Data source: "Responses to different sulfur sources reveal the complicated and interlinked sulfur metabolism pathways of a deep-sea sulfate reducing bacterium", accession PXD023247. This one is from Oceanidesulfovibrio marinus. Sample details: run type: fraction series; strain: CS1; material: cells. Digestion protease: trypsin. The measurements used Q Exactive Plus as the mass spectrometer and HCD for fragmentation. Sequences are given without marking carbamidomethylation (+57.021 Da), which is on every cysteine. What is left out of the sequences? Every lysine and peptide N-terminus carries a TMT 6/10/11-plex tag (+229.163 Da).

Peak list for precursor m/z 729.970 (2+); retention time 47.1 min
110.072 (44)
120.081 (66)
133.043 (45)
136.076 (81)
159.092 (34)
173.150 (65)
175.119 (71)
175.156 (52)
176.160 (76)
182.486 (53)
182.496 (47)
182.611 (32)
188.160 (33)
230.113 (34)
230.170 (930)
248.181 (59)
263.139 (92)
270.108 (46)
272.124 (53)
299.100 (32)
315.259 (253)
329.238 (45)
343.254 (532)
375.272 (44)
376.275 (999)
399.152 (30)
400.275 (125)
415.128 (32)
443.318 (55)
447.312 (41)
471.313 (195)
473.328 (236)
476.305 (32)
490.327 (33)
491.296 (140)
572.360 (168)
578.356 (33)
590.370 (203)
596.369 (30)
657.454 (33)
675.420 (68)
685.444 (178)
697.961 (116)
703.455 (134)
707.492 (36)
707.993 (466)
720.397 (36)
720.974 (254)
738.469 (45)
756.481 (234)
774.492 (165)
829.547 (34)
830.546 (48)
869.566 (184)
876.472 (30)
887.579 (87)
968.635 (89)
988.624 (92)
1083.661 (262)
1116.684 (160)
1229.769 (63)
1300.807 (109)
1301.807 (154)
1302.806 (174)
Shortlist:
1) LGATLAIVDK [99%]
Modifications: only the fixed ones; Intensity explained: 61%; Protein: Ribose-phosphate pyrophosphokinase (prs, A0A6P1ZM53); Position in protein: 183-192; Residues the ladder does not order: none
Assigned peaks: 376.28 [y1], 590.37 [y3], 703.46 [y4], 774.49 [y5], 887.58 [y6], 988.62 [y7], 1116.68 [y9], 343.25 [b1], 400.28 [b2], 471.31 [b3], 572.36 [b4], 685.44 [b5], 756.48 [b6], 869.57 [b7], 968.64 [b8], 1083.66 [b9], 738.47 [b6-H2O], 315.26 [a1], 443.32 [a3], 657.45 [a5], 230.11 [int. GAT], 230.17 [tag ion]